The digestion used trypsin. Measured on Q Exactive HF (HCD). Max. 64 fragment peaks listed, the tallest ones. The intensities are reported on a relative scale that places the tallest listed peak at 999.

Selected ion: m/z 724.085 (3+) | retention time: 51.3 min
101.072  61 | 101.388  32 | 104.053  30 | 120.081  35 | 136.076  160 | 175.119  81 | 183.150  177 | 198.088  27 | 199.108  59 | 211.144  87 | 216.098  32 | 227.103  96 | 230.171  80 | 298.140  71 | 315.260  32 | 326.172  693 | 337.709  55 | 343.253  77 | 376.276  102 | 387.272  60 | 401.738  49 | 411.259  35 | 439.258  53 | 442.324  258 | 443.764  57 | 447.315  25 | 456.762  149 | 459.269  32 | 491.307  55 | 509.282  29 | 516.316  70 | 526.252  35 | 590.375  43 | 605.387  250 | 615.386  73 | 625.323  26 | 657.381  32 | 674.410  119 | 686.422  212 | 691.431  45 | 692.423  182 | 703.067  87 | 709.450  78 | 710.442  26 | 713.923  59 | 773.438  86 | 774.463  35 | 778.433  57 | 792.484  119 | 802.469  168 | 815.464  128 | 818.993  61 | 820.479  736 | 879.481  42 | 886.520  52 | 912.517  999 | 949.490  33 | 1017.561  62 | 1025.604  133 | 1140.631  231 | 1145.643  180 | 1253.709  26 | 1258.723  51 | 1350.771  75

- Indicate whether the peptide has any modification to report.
  Yep: a TMT 6/10/11-plex tag on the N-terminus.

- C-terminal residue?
  That is arginine (R).

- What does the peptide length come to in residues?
  The peptide has 17 residues.

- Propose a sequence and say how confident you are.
  (+229.16)-LVYSQPLDLPEAVEVIR [99%]

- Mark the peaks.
  912.517 = y8+ | 820.479 = b5+ | 326.172 = internal-PLD | 442.324 = b2+ | 605.387 = b3+ | 1140.631 = y10+ | 686.422 = y6+ | 692.423 = b4+ | 1145.643 = b8+ | 183.150 = internal-PL-CO | 802.469 = b5-H2O+ | 136.076 = immonium Y | 456.762 = y8++ | 1025.604 = y9+ | 815.464 = y7+ | 674.410 = b4-H2O+ | 792.484 = a5+ | 227.103 = internal-PE | 211.144 = internal-PL | 175.119 = y1+ | 230.171 = cleaved tag | 343.253 = b1+ | 1350.771 = y12+ | 615.386 = y5+ | 298.140 = internal-PEA | 516.316 = y4+ | 101.072 = immonium Q | 387.272 = y3+ | 199.108 = internal-PE-CO | 439.258 = internal-PLDL | 1258.723 = b9+ | 526.252 = internal-PEAVE | 216.098 = internal-SQ | 315.260 = a1+ | 198.088 = internal-SQ-H2O | 625.323 = internal-PEAVEV | 1253.709 = y11+

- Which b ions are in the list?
  b1, b2, b3, b4, b5, b8 and b9.